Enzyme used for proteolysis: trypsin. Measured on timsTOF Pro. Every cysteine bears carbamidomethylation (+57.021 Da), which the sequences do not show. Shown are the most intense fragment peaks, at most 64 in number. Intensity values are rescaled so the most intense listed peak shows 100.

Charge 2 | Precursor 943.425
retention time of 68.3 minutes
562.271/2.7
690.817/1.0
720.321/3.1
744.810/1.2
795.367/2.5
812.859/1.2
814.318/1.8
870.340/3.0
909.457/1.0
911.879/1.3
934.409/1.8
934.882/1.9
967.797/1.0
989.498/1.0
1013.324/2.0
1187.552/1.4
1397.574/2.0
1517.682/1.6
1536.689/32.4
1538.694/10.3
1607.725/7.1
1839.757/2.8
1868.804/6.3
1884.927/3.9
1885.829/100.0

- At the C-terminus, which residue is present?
  Arginine (R)

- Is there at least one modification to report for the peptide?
  No, none.

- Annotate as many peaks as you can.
  562.271 [y4], 909.457 [y7 +LSF], 1187.552 [y9 +DY], 720.321 [y11^2 +HD], 1536.689 [y12 +P], 1607.725 [y13 +A], 814.318 [b7], 795.367 [y13-18^2], 934.409 [prec-18^2], 1885.829 [prec]

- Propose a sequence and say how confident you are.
  MFAPHDDYLSFVCQR (confidence 0.99)

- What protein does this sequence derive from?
  Sushi domain-containing protein (A0A8C1XCZ9, Cyprinus carpio), residues 151 to 165 (shared; other genes: 1).

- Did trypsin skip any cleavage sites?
  Count: 0.

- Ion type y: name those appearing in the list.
  y4, y7, y9, y11, y12 and y13.

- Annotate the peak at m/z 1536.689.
  Ion: y12. m/z: 1536.689. Corresponds to the last 12 residues (PHDDYLSFVCQR), charge 1+.